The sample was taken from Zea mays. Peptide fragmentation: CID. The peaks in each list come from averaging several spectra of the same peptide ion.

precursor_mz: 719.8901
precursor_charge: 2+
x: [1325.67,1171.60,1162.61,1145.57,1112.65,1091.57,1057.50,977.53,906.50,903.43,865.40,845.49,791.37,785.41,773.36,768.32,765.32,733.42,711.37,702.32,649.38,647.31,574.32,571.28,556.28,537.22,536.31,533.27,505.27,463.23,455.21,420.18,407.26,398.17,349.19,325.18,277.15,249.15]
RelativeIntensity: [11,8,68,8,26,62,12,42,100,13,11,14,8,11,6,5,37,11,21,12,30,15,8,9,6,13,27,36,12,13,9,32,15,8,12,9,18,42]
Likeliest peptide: IYANAWAIEFIK (0.99)
PTMs: none | Molecular formula: C71H103N15O17 | From protein: Caffeic acid 3-O-methyltransferase (COMT, Q06509) | Taxon: Zea mays | Stretches of unproven order: W6-A7, F10-K12
Peak annotations:
| m/z | ion |
|---|---|
| 249.15 | a2 |
| 277.15 | b2 |
| 407.26 | y3 |
| 420.18 | internal YANA |
| 505.27 | a5 |
| 533.27 | b5 |
| 536.31 | y4 |
| 649.38 | y5 |
| 711.37 | precursor-NH3^2+ |
| 773.36 | b7-NH3 |
| 906.50 | y7 |
| 977.53 | y8 |
| 1091.57 | y9 |
| 1162.61 | y10 |
| 1325.67 | y11 |